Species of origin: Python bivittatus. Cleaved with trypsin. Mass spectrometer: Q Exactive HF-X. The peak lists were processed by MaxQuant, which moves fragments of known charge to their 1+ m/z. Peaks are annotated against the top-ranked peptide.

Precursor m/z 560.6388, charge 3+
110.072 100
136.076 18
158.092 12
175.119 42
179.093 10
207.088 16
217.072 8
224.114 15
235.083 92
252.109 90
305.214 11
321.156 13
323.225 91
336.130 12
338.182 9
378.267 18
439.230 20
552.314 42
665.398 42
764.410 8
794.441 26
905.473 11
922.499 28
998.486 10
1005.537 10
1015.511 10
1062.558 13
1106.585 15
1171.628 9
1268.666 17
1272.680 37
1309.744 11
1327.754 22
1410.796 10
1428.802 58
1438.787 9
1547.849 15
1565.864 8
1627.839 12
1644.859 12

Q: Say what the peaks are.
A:
  175.12 y1
  338.18 y2
  439.23 y3
  552.31 y4
  665.40 y5
  794.44 y6
  922.50 y7
  1015.51 b6
  158.09 y1-NH3
  321.16 y2-NH3
  905.47 y7-NH3
  1005.54 y8-H2O
  1106.59 y9-H2O
  998.49 b6-NH3
  110.07 H immonium
  136.08 Y immonium
  305.21 whole tag

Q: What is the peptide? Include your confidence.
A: (+304.21)-NHTTQEILTYR
Probability: 0.99

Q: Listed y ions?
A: y1, y2, y3, y4, y5, y6 and y7.

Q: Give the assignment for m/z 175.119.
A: m/z 175.119 is y1: the last residue (R), charge 1+.

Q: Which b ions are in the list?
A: b6.